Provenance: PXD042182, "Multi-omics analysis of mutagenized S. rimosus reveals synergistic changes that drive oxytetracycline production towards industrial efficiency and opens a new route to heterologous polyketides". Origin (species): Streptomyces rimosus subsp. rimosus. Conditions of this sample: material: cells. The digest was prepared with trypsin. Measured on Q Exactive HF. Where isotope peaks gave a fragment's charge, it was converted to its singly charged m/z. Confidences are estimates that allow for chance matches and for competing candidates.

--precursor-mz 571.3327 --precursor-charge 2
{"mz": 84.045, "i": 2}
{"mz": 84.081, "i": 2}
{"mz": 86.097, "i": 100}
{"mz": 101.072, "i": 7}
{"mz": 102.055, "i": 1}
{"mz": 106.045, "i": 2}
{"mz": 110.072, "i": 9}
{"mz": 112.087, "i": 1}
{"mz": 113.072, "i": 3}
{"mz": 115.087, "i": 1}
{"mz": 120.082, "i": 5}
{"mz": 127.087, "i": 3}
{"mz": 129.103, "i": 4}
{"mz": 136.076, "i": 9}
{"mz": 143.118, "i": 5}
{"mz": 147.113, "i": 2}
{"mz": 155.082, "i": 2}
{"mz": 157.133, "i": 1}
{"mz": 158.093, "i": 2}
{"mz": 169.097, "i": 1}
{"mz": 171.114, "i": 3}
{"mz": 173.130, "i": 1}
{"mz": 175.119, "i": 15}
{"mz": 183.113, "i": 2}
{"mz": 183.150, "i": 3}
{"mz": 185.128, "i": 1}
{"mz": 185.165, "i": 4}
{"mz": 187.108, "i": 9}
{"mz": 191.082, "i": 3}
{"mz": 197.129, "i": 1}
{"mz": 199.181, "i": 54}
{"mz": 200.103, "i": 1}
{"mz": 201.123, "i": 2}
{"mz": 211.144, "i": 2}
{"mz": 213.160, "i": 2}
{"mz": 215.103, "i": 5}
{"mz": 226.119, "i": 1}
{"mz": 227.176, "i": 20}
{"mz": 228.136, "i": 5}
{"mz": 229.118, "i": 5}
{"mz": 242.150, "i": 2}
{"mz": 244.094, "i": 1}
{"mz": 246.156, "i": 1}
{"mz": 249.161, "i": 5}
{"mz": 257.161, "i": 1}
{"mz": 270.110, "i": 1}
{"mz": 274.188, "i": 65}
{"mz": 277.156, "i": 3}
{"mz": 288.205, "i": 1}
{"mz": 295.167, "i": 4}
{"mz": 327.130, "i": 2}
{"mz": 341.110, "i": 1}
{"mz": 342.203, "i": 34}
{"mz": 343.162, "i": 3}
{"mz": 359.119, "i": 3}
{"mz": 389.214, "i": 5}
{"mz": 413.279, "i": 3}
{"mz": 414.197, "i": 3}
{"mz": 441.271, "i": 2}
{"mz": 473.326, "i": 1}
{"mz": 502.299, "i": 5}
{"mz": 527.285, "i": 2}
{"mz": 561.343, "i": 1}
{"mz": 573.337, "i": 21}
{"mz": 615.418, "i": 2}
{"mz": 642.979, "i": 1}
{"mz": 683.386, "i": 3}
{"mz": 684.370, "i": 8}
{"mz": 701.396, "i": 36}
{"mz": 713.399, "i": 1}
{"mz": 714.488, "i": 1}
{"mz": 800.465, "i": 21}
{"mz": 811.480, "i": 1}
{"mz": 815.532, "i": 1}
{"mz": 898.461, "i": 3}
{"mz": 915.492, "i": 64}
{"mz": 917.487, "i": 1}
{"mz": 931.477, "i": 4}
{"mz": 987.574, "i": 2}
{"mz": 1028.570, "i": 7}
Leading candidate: GPGDTVLLTLR
Posterior probability: 98%
Lower-ranked matches: none found
Mods: none; Elemental formula: C50H88N14O16; Error: +0.5 ppm; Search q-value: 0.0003; From protein: 4-carboxy-2-hydroxymuconate-6-semialdehyde dehydrogenase (ligC, A0ABY3Z9C5); Protein's organism: Streptomyces rimosus; Neutral mass: 1140.651 Da
Annotated peaks: y1 175.12, y2 288.21, y5 615.42, y6 714.49, y7 815.53, y9 987.57, b2 155.08, b4 327.13, y1-NH3 158.09, a2 127.09, PGD internal 270.11, immonium L/I 86.10, immonium R-NH3 112.09